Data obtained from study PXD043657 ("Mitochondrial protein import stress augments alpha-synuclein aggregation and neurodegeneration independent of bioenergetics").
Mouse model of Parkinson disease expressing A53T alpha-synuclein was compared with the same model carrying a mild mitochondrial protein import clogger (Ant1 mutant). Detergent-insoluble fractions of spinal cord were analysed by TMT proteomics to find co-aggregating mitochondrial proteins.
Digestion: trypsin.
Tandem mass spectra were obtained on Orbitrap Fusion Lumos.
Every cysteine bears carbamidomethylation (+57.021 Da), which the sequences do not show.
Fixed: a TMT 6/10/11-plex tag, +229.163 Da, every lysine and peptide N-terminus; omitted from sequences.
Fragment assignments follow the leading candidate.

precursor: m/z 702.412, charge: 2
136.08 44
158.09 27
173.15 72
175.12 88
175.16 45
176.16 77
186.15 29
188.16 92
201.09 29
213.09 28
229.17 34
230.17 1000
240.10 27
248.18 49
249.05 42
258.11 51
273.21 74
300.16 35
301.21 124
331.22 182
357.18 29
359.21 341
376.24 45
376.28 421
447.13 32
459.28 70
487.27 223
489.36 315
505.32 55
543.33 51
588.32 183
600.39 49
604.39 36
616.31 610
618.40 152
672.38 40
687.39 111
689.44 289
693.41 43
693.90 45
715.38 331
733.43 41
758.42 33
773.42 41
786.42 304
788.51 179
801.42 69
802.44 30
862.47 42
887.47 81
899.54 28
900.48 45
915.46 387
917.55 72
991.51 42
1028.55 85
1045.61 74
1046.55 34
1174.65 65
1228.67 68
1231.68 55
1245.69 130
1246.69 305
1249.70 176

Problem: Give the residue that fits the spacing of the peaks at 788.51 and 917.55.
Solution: The gap amounts to 129.04; the matching residue is glutamate (E) at residue mass 129.04.

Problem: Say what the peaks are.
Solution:
- 201.09: AE internal
- 230.17: cleaved tag
- 240.10: QE-H2O internal
- 258.11: QE internal
- 300.16: EVA internal
- 331.22: a1
- 357.18: QEV internal
- 359.21: b1
- 376.28: y1
- 459.28: y6^2
- 487.27: b2
- 489.36: y2
- 588.32: a3
- 600.39: y3-H2O
- 616.31: b3
- 618.40: y3
- 687.39: a4
- 689.44: y4
- 693.41: p-H2O^2
- 693.90: p-NH3^2
- 715.38: b4
- 758.42: a5
- 786.42: b5
- 788.51: y5
- 887.47: a6
- 899.54: y6-H2O
- 915.46: b6
- 917.55: y6
- 1028.55: b7
- 1045.61: y7

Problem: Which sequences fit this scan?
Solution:
1. EQEVAELK, very strong, 99%
Likely co-fragmented peptide: ALEEEVEK/2 at m/z 702.90, with y2 505.32, b3 543.33, y3 604.39, b4 672.38, y4 733.43, b5 801.42, y5 862.47, b6 900.48, y6 991.51